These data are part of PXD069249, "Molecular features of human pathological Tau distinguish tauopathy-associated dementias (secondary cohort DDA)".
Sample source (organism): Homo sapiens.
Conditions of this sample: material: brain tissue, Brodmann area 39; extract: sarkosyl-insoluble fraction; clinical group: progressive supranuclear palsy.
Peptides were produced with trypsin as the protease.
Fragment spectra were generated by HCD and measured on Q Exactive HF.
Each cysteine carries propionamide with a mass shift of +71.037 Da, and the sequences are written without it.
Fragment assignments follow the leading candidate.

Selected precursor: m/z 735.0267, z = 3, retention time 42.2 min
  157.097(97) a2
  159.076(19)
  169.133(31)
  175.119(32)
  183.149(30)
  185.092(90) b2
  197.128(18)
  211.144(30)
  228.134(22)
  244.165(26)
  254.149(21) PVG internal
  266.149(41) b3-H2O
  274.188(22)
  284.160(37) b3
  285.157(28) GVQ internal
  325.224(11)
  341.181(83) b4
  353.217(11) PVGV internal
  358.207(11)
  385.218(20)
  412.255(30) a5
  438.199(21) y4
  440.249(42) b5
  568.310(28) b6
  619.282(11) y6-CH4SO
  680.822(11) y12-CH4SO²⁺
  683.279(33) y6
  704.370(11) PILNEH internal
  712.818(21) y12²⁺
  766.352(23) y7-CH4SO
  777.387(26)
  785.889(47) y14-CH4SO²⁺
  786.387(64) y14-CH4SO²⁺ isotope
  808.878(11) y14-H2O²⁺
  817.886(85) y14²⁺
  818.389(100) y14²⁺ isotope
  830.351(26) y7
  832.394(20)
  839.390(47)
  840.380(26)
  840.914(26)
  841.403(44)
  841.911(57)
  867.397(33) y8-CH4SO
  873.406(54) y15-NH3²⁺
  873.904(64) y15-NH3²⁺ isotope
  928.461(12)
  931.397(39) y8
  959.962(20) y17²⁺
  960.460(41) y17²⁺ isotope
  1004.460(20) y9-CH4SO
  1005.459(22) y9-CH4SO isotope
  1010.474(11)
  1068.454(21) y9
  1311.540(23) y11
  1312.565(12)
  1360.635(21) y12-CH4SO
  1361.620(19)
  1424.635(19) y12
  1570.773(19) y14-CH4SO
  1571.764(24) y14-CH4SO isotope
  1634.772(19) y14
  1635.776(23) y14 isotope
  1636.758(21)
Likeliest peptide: SPVGVQPILNEHTFCAGM[Oxidation]SK with an M+1 precursor (90%)
Mods: oxidation on M18 | Molecular formula: C95H152N26O30S2 | Calculated mass: 2201.0609 Da | Intensity explained: 71% | Backbone bonds with an ion: 12 of 19 | Protein match: Haptoglobin (HP, P00738) | Location: 326-345